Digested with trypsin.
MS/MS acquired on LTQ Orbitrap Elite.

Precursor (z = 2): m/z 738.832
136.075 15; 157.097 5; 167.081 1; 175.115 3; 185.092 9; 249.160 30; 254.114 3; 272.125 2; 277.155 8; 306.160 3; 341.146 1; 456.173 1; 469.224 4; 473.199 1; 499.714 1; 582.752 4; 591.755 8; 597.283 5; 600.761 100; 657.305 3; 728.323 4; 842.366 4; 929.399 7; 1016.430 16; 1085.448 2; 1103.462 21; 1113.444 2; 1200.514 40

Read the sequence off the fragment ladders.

The precursor is at m/z 738.832, its charge is 2+, and its neutral mass is 1475.649 Da.

In the y series, reading runs from the C-terminus and begins at water plus a proton (19.018):
y2 306.160: +287.142 = perhaps M + R, or T + W (order unknown)
y3 469.224: +163.064 = Y
y4 597.283: +128.059 = Q
y5 728.323: +131.040 = M
y6 842.366: +114.043 = N
y7 929.399: +87.033 = S
y8 1016.430: +87.031 = S
y9 1103.462: +87.032 = S
y10 1200.514: +97.052 = P
Last y -> MH+ (whole peptide): 276.14 = perhaps L/I + Y (order unknown)

The steps fix <gap 276.14>PSSSNMQY<gap 287.142>, where a mass stands for residues that they leave open.

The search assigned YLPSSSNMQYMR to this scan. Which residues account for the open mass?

276.14: YL, 276.147 by calculation
287.142: MR, 287.142 by calculation
The whole peptide comes to 1475.654 Da, against 1475.649 measured.

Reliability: almost certain
Interpreted peaks:
  136.075 imm(Y)
  157.097 PS-CO internal
  167.081 PS-H2O internal
  185.092 PS internal
  249.160 a2
  254.114 PSS-H2O internal
  272.125 PSS internal
  277.155 b2
  306.160 y2
  469.224 y3
  473.199 PSSSN internal
  499.714 y8-H2O²⁺
  591.755 y10-H2O²⁺
  597.283 y4
  600.761 y10²⁺
  657.305 y11²⁺
  728.323 y5
  842.366 y6
  929.399 y7
  1016.430 y8
  1085.448 y9-H2O
  1103.462 y9
  1200.514 y10